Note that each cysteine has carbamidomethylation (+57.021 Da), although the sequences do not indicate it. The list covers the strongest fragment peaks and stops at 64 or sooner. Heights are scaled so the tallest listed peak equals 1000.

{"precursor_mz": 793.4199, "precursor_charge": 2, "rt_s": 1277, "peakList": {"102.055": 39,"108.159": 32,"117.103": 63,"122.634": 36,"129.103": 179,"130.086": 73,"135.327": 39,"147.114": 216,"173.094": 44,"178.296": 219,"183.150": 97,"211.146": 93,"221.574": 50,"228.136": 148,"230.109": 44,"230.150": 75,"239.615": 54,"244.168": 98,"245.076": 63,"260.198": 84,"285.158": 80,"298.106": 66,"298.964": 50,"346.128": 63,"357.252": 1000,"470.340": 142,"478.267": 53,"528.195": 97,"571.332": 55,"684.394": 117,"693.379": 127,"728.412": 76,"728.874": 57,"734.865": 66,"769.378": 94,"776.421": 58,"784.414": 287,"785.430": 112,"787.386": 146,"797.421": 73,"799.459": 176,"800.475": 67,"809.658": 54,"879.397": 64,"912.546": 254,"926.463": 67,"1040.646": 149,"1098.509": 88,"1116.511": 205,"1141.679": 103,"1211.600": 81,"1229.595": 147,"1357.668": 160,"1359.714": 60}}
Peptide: EADETKLAEEIPLK
Match confidence: firm, 99%
Runners-up: n/a
PTMs: none | Molecular formula: C69H116N16O26 | Matched intensity: 66% | Backbone bonds with an ion: 9 of 13 | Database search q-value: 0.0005 | From protein: Insulin-like growth factor 2 mRNA-binding protein 2 (IGF2BP2, Q9Y6M1) | Species: Homo sapiens | Neutral mass: 1584.825 Da | Order not shown by the fragments: E1-A2, D3-E4, A8-E10
Fragment ions: 102.055 = a1 | 129.103 = y1-H2O | 130.086 = y1-NH3 | 147.114 = y1 | 173.094 = a2 | 183.150 = int. IP-CO | 211.146 = int. IP | 230.150 = int. TK | 245.076 = int. DE | 260.198 = y2 | 298.106 = b3-H2O | 346.128 = int. DET | 357.252 = y3 | 470.340 = y4 | 528.195 = b5-H2O | 693.379 = y12++ | 769.378 = b7-H2O | 784.414 = p-H2O++ | 787.386 = b7 | 799.459 = y7 | 912.546 = y8 | 1040.646 = y9 | 1098.509 = b10-H2O | 1116.511 = b10 | 1141.679 = y10 | 1229.595 = b11

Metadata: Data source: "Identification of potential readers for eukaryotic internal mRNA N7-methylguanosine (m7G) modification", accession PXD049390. Derived from Homo sapiens. The study looks for proteins that preferentially bind internal N7-methylguanosine (m7G) in mRNA. Biotinylated in vitro transcribed RNA probes carrying unmodified G or m7G were incubated with HepG2 cell lysate, and the streptavidin pull-downs were analysed by gel-fractionated protein mass spectrometry, one sample per probe split into 10 gel bands. The sample: strain: HepG2; material: cell lysate; extract: biotinylated RNA probe streptavidin pull-down; fraction: gel band 06. Digestion: trypsin. The spectra were recorded on Orbitrap Fusion Lumos.